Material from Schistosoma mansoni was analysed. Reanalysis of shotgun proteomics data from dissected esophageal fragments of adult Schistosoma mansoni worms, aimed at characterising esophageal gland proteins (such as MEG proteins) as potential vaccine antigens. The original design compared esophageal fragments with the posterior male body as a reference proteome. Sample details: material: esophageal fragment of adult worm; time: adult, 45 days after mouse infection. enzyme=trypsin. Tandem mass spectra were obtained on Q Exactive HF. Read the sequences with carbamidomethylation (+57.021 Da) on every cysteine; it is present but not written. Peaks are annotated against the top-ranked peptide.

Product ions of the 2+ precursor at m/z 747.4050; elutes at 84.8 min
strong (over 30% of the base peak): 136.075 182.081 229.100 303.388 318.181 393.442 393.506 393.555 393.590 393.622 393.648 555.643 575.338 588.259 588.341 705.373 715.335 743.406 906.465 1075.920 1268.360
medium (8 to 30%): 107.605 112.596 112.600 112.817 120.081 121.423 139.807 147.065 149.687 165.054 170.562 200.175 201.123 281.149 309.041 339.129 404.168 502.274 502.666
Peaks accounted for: {"120.081": "immonium F", "136.075": "immonium Y", "182.081": "y1", "281.149": "y2", "318.181": "b3", "588.341": "y5", "743.406": "b7", "906.465": "b8"}
Hits:
  FGILPSQYPPIVY: 90%
Chemical formula: C75H108N14O18 | Monoisotopic mass: 1492.7966 Da | Cleavages seen: 5 of 12 | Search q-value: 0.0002 | Source protein: Nucleolar protein 10 (C4QM46) | Position in protein: 52-64